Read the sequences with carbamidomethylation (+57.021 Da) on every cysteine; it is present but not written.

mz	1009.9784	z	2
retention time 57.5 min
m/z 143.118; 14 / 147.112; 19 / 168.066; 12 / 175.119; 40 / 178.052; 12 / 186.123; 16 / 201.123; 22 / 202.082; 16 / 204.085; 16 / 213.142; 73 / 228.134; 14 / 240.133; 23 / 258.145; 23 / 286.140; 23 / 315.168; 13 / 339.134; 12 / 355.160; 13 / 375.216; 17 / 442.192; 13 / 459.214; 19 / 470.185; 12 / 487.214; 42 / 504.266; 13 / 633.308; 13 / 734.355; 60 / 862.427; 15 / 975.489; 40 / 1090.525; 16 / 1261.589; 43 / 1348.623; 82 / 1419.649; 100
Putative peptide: DGINSLASGNDLQTEEVEK
Estimated confidence: very strong
Next best: none
Molecular formula: C82H135N23O36; Monoisotopic mass: 2017.9440 Da; Precursor error: -0.9 ppm; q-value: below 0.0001; Protein: RH2 domain-containing protein (DPMN_107137, A0A9D4QJM4); Position in protein: 380-398; Residues whose order the peaks leave open: D1-I3, N4-S5, G9-N10, L12-Q13, E16-E18
Matched peaks: y1 (147.112), int SL (201.123), int NS (202.082), int IN (228.134), a3 (258.145), b3 (286.140), int INS (315.168), b5-NH3 (470.185), b5 (487.214), y4 (504.266), y5 (633.308), y6 (734.355), y8 (975.489), y9 (1090.525), y11 (1261.589), y12 (1348.623), y13 (1419.649)

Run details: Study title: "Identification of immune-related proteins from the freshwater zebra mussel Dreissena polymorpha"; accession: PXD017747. The sample was obtained from Dreissena polymorpha. Protein digestion was performed with trypsin. Instrument for these spectra: Q Exactive HF.